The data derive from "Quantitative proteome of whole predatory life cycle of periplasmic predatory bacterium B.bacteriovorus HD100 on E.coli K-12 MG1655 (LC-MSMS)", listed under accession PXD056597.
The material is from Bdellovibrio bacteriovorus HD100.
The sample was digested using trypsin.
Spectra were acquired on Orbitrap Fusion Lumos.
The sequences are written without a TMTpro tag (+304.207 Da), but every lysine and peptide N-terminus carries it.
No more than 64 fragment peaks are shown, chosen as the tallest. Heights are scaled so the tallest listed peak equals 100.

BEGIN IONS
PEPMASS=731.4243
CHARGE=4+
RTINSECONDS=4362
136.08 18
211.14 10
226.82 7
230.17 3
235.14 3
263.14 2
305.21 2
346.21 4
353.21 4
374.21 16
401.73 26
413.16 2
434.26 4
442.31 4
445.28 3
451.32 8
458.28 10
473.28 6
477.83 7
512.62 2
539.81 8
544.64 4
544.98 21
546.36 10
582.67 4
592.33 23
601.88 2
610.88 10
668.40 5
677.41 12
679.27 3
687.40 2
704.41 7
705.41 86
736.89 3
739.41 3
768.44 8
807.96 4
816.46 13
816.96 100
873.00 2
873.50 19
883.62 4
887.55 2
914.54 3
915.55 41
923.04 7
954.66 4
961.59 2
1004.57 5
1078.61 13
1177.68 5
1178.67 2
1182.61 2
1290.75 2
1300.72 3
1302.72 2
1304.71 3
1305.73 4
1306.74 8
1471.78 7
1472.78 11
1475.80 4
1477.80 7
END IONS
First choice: ETGIPLYVLPAEDEHAKK - 99%
PTMs: only the fixed ones
Chemical formula: C115[13C]21H219N25[15N]6O38
Precursor mass error: -0.1 ppm
Matched intensity: 75%
Bonds covered: 14 of 17
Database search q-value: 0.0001
Protein match: Uncharacterized protein (Bd0991, Q6MP73)
Species: Bdellovibrio bacteriovorus
Measured neutral mass: 2921.668 Da
Stretches of unproven order: T2-G3, P5-L6, A11-E12
Matched peaks: 136.08 -> imm. Y, 211.14 -> IP internal, 235.14 -> YV-CO internal, 263.14 -> YV internal, 305.21 -> intact tag, 374.21 -> PLY internal, 413.16 -> PAED internal, 434.26 -> b1, 442.31 -> y2(2+), 451.32 -> y1, 473.28 -> PLYV internal, 477.83 -> y3(2+), 512.62 -> y8(3+), 544.98 -> y9(3+), 546.36 -> y4(2+), 582.67 -> y10(3+), 592.33 -> b3, 601.88 -> y5-H2O(2+), 610.88 -> y5(2+), 668.40 -> y6(2+), 677.41 -> a4, 679.27 -> PAEDEH internal, 687.40 -> b4-H2O, 705.41 -> b4, 768.44 -> y8(2+), 807.96 -> y9-H2O(2+), 816.96 -> y9(2+), 873.50 -> y10(2+), 883.62 -> y2, 887.55 -> a6, 915.55 -> b6, 923.04 -> y11(2+), 954.66 -> y3, 1004.57 -> y12(2+), 1078.61 -> b7, 1177.68 -> b8, 1290.75 -> b9